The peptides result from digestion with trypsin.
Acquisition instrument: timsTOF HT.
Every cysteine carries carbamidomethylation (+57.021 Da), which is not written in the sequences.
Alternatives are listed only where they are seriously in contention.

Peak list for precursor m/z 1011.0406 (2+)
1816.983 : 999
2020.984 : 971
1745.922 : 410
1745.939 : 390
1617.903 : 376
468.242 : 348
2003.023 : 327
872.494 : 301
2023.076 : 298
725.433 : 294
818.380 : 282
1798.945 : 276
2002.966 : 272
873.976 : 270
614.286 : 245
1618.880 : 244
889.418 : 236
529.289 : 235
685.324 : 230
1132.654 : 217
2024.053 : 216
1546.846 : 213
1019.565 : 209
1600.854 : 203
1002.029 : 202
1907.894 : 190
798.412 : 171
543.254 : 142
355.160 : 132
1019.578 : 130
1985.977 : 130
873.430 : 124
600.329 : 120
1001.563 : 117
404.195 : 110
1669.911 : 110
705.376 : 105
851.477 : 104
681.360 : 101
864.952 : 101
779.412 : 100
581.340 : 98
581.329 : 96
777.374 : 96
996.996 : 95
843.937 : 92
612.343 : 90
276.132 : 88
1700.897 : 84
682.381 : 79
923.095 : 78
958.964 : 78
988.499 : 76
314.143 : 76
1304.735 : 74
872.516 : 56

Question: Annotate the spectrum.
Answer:
- 1816.983: b16+
- 1745.939: b15+
- 1617.903: b14+
- 872.494: b7+
- 725.433: b6+
- 818.380: y7+
- 1798.945: b16-H2O+
- 889.418: y8+
- 1132.654: b9+
- 1546.846: b13+
- 1019.565: b8+
- 1600.854: b14-NH3+
- 1002.029: p-H2O++
- 1001.563: b8-H2O+
- 404.195: y3+
- 864.952: b15-NH3++
- 612.343: b5+
- 276.132: y2+
- 1304.735: b11+

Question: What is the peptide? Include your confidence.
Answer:
- KIQNQLFFIATQNAQAW, probability 99%

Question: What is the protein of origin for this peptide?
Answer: Tail fiber protein (A0A6M4B7C7, Pseudomonas phage), residues 79 to 95.

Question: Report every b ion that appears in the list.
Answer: b5, b6, b7, b8, b9, b11, b13, b14, b15 and b16.

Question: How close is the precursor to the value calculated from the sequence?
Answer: The calculated m/z comes out at 1011.0338, for an error of +6.7 ppm.